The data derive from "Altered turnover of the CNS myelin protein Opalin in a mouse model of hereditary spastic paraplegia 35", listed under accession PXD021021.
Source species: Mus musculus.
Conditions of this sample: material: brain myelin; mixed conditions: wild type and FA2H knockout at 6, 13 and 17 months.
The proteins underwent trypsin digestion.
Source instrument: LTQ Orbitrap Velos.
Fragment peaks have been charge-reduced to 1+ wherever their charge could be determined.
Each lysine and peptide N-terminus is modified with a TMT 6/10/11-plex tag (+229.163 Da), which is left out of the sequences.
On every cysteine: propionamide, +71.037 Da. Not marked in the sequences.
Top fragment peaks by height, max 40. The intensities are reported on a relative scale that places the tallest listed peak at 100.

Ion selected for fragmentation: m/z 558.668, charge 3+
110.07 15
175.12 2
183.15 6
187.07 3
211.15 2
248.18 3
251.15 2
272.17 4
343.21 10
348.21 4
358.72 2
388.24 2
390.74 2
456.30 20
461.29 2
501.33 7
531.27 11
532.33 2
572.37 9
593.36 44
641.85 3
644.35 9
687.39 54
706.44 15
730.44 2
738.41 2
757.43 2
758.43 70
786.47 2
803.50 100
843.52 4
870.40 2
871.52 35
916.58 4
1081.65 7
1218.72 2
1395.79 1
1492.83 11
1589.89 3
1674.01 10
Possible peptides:
1) ASLADALPLHIAPR | 0.99
Mods: only the fixed ones | Chemical formula: C73[13C]4H129N20[15N]O20 | Monoisotopic mass: 1672.9827 Da | Cleavages seen: 12 of 13 | From protein: E3 ubiquitin-protein ligase ZNRF1 (Znrf1, Q91V17) | Position in protein: 122-135
Identified fragments: 110.07: Imm-H | 175.12: y1 | 183.15: internal LP-CO | 187.07: internal AD | 211.15: internal LP | 251.15: internal LH | 272.17: y2 | 343.21: y3 | 348.21: internal PLH | 388.24: b2 | 456.30: y4 | 461.29: internal LPLH | 501.33: b3 | 532.33: internal PLHIA | 572.37: b4 | 593.36: y5 | 687.39: b5 | 706.44: y6 | 758.43: b6 | 786.47: y7-NH3 | 803.50: y7 | 843.52: a7 | 871.52: b7 | 916.58: y8 | 1081.65: b9 | 1218.72: b10 | 1674.01: parent